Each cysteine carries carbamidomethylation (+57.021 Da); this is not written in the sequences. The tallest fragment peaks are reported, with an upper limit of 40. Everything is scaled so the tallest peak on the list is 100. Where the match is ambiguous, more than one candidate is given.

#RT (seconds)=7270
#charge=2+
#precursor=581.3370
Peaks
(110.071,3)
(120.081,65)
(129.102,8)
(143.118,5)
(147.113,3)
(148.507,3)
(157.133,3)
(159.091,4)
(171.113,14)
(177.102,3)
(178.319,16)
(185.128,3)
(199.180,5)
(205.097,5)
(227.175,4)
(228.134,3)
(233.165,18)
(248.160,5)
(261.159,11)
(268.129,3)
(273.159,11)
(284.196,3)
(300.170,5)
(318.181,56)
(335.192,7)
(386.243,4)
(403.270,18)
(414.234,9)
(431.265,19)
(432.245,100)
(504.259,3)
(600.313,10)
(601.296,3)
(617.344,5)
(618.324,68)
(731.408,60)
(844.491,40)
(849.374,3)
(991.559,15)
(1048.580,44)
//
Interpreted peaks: {"120.081": "F immonium", "129.102": "y1-H2O", "143.118": "a2", "147.113": "y1", "159.091": "W immonium", "171.113": "b2", "177.102": "internal-GF-CO", "199.180": "internal-LI-CO", "205.097": "internal-GF", "227.175": "internal-LI", "233.165": "internal-FL-CO", "248.160": "y2", "261.159": "internal-FL", "300.170": "b3-H2O", "318.181": "b3", "335.192": "y3", "403.270": "a4", "414.234": "y4-H2O", "431.265": "b4", "432.245": "y4", "600.313": "y5-H2O", "601.296": "y5-NH3", "618.324": "y5", "731.408": "y6", "844.491": "y7", "991.559": "y8", "1048.580": "y9"}
Interpretation: IGFLIWPSTK
Confidence: near certain, 99%
Error: +0.1 ppm | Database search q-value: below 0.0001 | Observed mass: 1160.659 Da | Order not fixed by the main ion series: none

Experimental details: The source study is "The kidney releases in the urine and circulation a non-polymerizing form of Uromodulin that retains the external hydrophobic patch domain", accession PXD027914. Sample details: organism: Homo sapiens; method: Orbitrap Fusion Lumos, trypsin digest, EThcD. The sample was digested using trypsin. Dissociation method: HCD.